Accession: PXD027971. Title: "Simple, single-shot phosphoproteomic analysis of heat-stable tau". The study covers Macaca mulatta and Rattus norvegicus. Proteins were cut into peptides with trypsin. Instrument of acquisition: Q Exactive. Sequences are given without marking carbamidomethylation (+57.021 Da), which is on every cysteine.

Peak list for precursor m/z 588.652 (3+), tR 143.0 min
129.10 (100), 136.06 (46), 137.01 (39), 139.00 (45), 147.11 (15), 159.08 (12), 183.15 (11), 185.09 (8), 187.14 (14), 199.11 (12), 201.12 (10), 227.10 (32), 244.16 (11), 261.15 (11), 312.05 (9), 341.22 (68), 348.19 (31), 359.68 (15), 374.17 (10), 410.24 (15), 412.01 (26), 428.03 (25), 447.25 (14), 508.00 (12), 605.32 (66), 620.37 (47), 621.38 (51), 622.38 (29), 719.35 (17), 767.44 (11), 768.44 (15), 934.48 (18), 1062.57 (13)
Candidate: ASTTLDIKDTISAVSGGK (prob. 99%)
Mods: none
Chemical formula: C74H130N20O29
Backbone bonds with an ion: 8 of 17
Stretches of unproven order: A1-S2, T3-I7, D9-I11, S12-A13
Matched peaks:
ion	m/z
y(1)	147.11
y(3)	261.15
y(4)	348.19
y(5)	447.25
y(7)	605.32
y(10)	934.48
y(11)	1062.57
b(2)	159.08
y(1)-H2O	129.10